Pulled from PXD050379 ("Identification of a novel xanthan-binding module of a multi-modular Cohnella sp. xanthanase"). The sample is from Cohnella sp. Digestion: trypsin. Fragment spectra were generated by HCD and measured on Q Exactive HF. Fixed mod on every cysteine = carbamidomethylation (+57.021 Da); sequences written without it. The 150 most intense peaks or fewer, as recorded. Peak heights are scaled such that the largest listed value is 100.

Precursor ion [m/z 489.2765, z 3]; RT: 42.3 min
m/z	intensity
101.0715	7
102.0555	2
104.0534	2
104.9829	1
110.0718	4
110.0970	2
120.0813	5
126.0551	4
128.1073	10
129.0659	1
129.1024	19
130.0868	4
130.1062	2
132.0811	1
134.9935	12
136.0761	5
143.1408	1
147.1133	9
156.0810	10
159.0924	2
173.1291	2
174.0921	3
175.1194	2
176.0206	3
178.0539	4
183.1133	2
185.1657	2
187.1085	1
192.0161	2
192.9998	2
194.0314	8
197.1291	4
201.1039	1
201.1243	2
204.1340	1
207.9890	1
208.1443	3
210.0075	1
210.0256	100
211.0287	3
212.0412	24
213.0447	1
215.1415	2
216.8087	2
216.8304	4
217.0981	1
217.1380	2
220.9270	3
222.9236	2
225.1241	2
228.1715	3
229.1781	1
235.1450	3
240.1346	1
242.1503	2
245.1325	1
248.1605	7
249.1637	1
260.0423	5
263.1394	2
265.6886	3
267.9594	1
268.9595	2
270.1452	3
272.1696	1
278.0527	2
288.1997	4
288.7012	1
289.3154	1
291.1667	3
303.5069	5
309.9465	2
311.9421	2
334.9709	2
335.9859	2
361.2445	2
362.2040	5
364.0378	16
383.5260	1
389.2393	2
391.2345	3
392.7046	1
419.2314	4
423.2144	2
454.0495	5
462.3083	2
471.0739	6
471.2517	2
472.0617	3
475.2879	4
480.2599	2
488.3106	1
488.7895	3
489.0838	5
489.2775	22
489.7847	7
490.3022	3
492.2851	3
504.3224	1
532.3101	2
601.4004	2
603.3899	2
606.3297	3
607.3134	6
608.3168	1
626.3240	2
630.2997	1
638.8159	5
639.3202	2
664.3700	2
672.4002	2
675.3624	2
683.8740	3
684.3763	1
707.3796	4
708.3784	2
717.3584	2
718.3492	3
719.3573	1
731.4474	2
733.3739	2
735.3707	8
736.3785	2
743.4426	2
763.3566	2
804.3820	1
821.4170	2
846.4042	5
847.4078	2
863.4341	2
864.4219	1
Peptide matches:
1. VKYVLQQDMITK, probability 0.99
Molecular formula: C66H112N16O19S
Error: +4.5 ppm
Explained intensity: 24%
Backbone bonds with an ion: 10 of 11
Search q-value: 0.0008
Neutral mass: 1464.808 Da
Residues the ladder does not order: V4-L5
Peak annotations:
147.1133 → y1
248.1605 → y2
361.2445 → y3
492.2851 → y4
607.3134 → y5
735.3707 → y6
863.4341 → y7
683.8740 → y11(2+)
228.1715 → b2
391.2345 → b3
603.3899 → b5
731.4474 → b6
129.1024 → y1-H2O
130.0868 → y1-NH3
717.3584 → y6-H2O
718.3492 → y6-NH3
846.4042 → y7-NH3
423.2144 → y7-H2O(2+)
675.3624 → y11-NH3(2+)
489.2775 → prec(3+)
101.0715 → imm. Q
104.0534 → imm. M
136.0761 → imm. Y
130.1062 → y1-H2O iso1
249.1637 → y2 iso1
608.3168 → y5 iso1
684.3763 → y11(2+) iso1
719.3573 → y6-NH3 iso1
736.3785 → y6 iso1
847.4078 → y7-NH3 iso1